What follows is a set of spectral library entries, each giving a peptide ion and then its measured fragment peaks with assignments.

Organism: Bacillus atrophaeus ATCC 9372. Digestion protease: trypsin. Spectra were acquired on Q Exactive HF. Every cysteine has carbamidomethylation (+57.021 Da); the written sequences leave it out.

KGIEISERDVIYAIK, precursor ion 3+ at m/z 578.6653
(129.102, 100) "y1-18"
(803.445, 77) "y14^2"
(147.113, 56) "y1"
(136.075, 53) "imm. Y"
(130.086, 52) "y1-17"
(737.899, 37) "b13^2"
(572.990, 34) "parent-17^3"
(620.849, 31) "b11^2"
(702.382, 25) "b12^2"
(260.196, 19) "y2"
(1346.677, 17)
(564.304, 17) "b10^2"
(553.519, 15)
(120.081, 15)
(143.117, 15) "int(GI-28)"
(356.068, 14)
(569.802, 14)
(175.118, 13)
(1347.700, 12)
(718.385, 12) "y12^2"
(441.629, 12)
(1112.594, 12)
(1459.772, 11)
(774.937, 10) "y13^2"
(475.001, 10)
(167.081, 10)
(355.067, 10)
(606.843, 10)
(331.234, 9) "y3"
(688.367, 9)
(171.112, 8) "int(GI)"
(999.510, 8)
(797.341, 8)
(186.124, 8) "b2"
(724.396, 8)
(494.294, 8) "y4"
(399.228, 8)
(1275.654, 8)
(1460.738, 8)
(573.650, 7)
(1113.573, 7)
(157.133, 7)
(729.387, 7) "b13-17^2"
(794.435, 7) "b14^2"
(703.368, 7)
(555.791, 7) "b10-17^2"
(235.106, 7) "int(YA)"
(384.606, 6)
(539.785, 6)
(285.010, 6)
(548.299, 6)
(500.266, 6)
(1561.022, 6)
(699.349, 6)
(158.092, 6)
(169.096, 6) "b2-17"
(942.479, 6)
(246.178, 6)
(244.166, 6)
(458.253, 6)
(847.221, 6)
(201.123, 5) "int(IS)"
(266.157, 5)
(547.804, 5)
Confidence: 99%

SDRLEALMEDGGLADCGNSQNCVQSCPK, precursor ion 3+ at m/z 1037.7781
(491.225, 100) "y4"
(619.286, 98) "y5"
(992.420, 87) "y8"
(244.165, 82) "y2"
(601.287, 68) "b5"
(1160.518, 58) "b10"
(1207.519, 58) "y10"
(1274.548, 58) "b12"
(1045.492, 54) "b9"
(1458.687, 53) "b14"
(785.413, 50) "b7"
(878.369, 50) "y7"
(916.454, 48) "b8"
(404.193, 48) "y3"
(1387.644, 46) "b13"
(1653.631, 42) "y14"
(1573.694, 40) "b15"
(1103.459, 37) "y9-17"
(1379.570, 34)
(672.326, 33) "b6"
(3081.033, 32)
(1208.503, 31)
(1538.600, 30) "y13"
(718.361, 29) "y6"
(1217.540, 29) "b11"
(1712.126, 28)
(1321.505, 28)
(2419.422, 27)
(994.374, 27)
(602.274, 27)
(874.909, 26)
(337.159, 26)
Confidence: 99%